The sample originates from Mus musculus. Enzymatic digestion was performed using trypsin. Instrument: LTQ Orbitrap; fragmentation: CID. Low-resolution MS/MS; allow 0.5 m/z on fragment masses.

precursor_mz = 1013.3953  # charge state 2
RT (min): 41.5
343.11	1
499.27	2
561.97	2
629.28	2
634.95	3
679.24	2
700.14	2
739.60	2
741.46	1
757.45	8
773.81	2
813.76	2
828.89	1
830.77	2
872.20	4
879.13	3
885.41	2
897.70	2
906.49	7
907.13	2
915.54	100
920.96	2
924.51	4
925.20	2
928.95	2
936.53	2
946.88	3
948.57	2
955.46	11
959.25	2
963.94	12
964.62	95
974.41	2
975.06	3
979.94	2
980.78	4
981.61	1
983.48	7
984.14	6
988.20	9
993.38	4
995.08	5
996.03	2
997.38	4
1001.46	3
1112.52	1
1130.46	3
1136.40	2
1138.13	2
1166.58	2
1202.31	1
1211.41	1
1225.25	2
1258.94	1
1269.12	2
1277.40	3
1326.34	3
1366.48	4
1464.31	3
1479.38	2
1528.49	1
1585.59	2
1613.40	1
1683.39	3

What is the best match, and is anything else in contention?
GLLYDS(+79.97)S(+79.97)EEDEERPAR
Match confidence: 0.85
Alternatives: GLLY(+79.97)DS(+79.97)SEEDEERPAR (0.05); GLLY(+79.97)DSS(+79.97)EEDEERPAR (0.05)
Localization is not certain.

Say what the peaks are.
{"343.11": "y3", "499.27": "y4", "757.45": "y6", "872.20": "y7", "1001.46": "y8", "1130.46": "y9", "1464.31": "y11", "1269.12": "b10", "1683.39": "b13", "983.48": "y8-18", "1366.48": "y11-98", "1136.40": "b9-18", "1585.59": "b13-98", "964.62": "prec-98^2"}